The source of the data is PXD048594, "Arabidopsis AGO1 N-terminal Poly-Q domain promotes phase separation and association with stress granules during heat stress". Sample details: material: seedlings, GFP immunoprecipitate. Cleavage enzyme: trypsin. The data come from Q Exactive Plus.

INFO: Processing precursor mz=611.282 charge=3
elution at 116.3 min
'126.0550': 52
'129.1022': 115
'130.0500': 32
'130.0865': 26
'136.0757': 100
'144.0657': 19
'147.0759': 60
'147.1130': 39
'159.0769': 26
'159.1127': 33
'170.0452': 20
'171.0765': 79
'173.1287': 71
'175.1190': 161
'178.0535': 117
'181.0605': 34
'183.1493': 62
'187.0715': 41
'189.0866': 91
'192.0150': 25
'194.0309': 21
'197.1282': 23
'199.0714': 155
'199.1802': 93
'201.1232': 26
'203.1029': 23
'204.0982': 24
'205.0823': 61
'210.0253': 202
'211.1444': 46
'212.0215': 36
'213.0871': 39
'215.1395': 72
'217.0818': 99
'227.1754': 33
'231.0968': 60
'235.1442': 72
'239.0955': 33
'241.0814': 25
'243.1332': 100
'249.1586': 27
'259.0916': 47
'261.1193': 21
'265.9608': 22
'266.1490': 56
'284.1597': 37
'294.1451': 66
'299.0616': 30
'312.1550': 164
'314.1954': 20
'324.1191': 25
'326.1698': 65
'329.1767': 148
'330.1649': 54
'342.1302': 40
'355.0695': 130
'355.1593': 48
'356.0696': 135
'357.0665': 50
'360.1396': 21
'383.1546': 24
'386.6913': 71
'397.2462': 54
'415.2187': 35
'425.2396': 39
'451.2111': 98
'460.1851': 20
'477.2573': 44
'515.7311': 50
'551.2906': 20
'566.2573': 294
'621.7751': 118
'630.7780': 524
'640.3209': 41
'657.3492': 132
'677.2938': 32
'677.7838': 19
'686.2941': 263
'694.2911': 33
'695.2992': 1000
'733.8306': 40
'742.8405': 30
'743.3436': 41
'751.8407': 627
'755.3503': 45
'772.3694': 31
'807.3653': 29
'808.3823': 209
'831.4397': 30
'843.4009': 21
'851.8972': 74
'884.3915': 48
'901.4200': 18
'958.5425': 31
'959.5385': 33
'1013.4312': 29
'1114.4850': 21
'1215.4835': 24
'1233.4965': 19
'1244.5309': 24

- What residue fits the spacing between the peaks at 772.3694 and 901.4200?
  The gap is 129.0506, which matches glutamate (E), residue mass 129.0426.

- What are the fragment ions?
  175.1190: y1 +R | 657.3492: y4 +YYR | 329.1767: y4(2+) | 772.3694: y5 +D | 386.6913: y5(2+) | 901.4200: y6 +E | 451.2111: y6(2+) | 515.7311: y7(2+) +E | 566.2573: y8(2+) +T | 630.7780: y9(2+) +E | 695.2992: y10(2+) +E | 751.8407: y11(2+) +L | 808.3823: y12(2+) +L | 851.8972: y13(2+) +S | 217.0818: b2 +ES | 330.1649: b3 +L | 314.1954: y2-NH3 | 477.2573: y3-NH3 | 640.3209: y4-NH3 | 755.3503: y5-NH3 | 884.3915: y6-NH3 | 1013.4312: y7-NH3 | 1114.4850: y8-NH3 | 621.7751: y9-H2O(2+) | 686.2941: y10-H2O(2+) | 742.8405: y11-H2O(2+) | 199.0714: b2-H2O | 312.1550: b3-H2O | 425.2396: b4-H2O | 189.0866: a2 | 173.1287: int SL-CO | 199.1802: int LL-CO | 201.1232: int SL | 203.1029: int ET-CO | 213.0871: int ET-H2O | 215.1395: int LE-CO | 227.1754: int LL | 231.0968: int ET | 241.0814: int EE-H2O | 243.1332: int LE | 259.0916: int EE | 342.1302: int EET-H2O | 360.1396: int EET | 136.0757: Y immonium | 743.3436: y11-H2O(2+)+i

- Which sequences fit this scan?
  ESLLEETEEDYYRR
Chance of being right: 99%